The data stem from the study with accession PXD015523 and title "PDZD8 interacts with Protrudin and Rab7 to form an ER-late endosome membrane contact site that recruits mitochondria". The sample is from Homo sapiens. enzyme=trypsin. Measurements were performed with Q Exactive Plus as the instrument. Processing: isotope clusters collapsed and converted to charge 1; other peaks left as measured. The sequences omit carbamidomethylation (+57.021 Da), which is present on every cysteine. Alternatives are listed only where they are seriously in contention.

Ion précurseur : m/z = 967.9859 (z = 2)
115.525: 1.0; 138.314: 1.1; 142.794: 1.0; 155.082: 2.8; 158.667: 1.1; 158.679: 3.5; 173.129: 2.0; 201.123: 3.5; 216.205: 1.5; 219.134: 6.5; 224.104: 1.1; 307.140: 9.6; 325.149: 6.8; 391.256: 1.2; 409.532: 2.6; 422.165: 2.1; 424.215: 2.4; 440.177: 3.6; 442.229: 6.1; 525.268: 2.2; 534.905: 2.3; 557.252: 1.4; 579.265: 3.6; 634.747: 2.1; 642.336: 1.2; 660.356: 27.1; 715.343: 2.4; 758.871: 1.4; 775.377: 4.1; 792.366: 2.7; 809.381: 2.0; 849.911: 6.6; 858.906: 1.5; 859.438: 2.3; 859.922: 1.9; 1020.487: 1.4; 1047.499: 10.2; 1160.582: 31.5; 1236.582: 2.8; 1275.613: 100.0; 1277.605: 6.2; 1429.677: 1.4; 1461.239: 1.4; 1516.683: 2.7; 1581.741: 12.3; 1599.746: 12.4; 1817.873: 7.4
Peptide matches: {"YCVRPNSGIIDPGSTVTV": 0.99}
Mods: only the fixed ones
Calculated monoisotopic mass: 1933.9568 Da
Precursor error: +0.3 ppm
Bonds covered: 8 of 17
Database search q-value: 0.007
From protein: Vesicle-associated membrane protein-associated protein A (VAPA, Q9P0L0)
Protein positions: 59-76
Precursor neutral mass: 1933.957 Da
Termini: one end was not made by the enzyme
Residues whose order the peaks leave open: Y1-R4, P5-I9, P12-G13, S14-T15
Explained peaks:
b11	1275.613
b10	1160.582
y7	660.356
b15-H2O	1599.746
b9	1047.499
b17	1817.873
b16-H2O++	849.911
y2	219.134
internal PGSTV	442.229
y8	775.377
b4	579.265
y2-H2O	201.123
internal PG	155.082
b13++	715.343
b15++	809.381
b16++	858.906
b13	1429.677
y7-H2O	642.336